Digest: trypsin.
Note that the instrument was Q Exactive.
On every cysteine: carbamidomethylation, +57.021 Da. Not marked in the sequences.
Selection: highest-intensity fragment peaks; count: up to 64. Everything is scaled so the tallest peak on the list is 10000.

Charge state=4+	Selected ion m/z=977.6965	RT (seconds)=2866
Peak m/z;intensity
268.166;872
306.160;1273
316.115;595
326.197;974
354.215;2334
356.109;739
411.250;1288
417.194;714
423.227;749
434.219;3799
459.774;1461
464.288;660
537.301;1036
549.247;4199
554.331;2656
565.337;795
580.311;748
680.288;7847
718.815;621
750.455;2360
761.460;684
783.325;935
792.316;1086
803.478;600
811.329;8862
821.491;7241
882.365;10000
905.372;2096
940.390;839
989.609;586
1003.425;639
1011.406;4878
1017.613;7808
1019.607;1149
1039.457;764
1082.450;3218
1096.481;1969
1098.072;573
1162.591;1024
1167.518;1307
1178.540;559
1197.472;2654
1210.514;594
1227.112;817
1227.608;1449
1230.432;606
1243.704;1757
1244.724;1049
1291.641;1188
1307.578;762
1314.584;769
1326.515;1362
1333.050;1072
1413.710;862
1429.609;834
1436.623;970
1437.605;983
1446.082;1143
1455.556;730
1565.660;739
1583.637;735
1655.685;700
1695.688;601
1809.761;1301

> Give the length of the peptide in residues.
Residue count: 34.

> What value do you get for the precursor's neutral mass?
That works out to 3906.757 Da: (m/z − 1.00728) × 4.

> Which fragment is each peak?
306.160 (y2 +MR) | 434.219 (y3 +Q) | 549.247 (y4 +D) | 680.288 (y5 +M) | 811.329 (y6 +M) | 882.365 (y7 +A) | 1011.406 (y8 +E) | 1082.450 (y9 +A) | 1197.472 (y10 +D) | 1326.515 (y11 +E) | 1455.556 (y12 +E) | 1333.050 (y22(2+)) | 1446.082 (y24(2+) +PE) | 354.215 (b3 +KQP) | 554.331 (b5 +SL) | 326.197 (b6(2+) +P) | 750.455 (b7 +V) | 821.491 (b8 +A) | 411.250 (b8(2+)) | 459.774 (b9(2+) +P) | 1017.613 (b10 +V) | 1243.704 (b12 +PE) | 1098.072 (b20(2+)) | 1162.591 (b21(2+) +E) | 1227.112 (b22(2+) +E) | 1291.641 (b23(2+) +E) | 417.194 (y3-NH3) | 537.301 (b5-NH3) | 803.478 (b8-H2O) | 268.166 (int PVA) | 316.115 (int EDA) | 423.227 (int PVPE) | 464.288 (int PVAPV) | 565.337 (int PSLPVA) | 580.311 (int PEPQK) | 1227.608 (b22(2+) isotope)

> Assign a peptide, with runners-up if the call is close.
KQPSLPVAPVPEPQKPQEEDEEEEDAEAMMDQMR
Est. probability: 99%